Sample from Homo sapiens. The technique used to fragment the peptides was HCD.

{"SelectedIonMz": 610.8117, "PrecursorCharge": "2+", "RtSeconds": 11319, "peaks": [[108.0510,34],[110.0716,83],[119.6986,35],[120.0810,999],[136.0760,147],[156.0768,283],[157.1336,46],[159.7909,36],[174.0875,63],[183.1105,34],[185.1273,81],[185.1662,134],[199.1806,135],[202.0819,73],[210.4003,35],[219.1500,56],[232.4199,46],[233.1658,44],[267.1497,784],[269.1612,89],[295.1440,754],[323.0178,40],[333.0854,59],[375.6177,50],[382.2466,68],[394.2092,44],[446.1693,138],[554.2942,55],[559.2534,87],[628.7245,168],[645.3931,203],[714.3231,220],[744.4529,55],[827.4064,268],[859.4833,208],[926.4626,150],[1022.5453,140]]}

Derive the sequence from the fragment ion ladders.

For precursor m/z 610.8117 and charge 2+: neutral mass 1219.609 Da.

Start at 19.018 (water plus a proton) and follow the y series from the C-terminus:
y1 156.0768: +137.0590 = H
y2 269.1612: +113.0844 = L/I
y3 382.2466: +113.0854 = L/I
y5 554.2942: +172.0476 = a mass that would fit D + G
y6 714.3231: +160.0289 = C(+57.02)
y7 827.4064: +113.0833 = L/I
Subtract the last y ion from the whole peptide (MH+): 393.21 = a stretch that the mass alone does not identify

b fragments, read from the N-terminus, starting with one proton (1.007):
b2 295.1440: +294.1367 = maybe F + F
b3 394.2092: +99.0652 = V

So far the sequence reads {294.1367}VLC[Carbamidomethyl]{172.0476}LLH, with masses in place of the unread parts. L stands for leucine or isoleucine, which have the same mass.

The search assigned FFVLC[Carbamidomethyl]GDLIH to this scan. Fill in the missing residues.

- FF: calculated 294.137, observed 294.1367
- GD: calculated 172.048, observed 172.0476
Its calculated mass is 1219.606 Da, and the precursor gives 1219.609.

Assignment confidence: 0.99
Fragment assignments: y1 156.0768 | y2 269.1612 | y3 382.2466 | y5 554.2942 | y6 714.3231 | y7 827.4064 | b2 295.1440 | b3 394.2092 | a2 267.1497 | internal C[Carbamidomethyl]GD 333.0854 | internal LC[Carbamidomethyl]GD 446.1693 | imm(H) 110.0716 | imm(F) 120.0810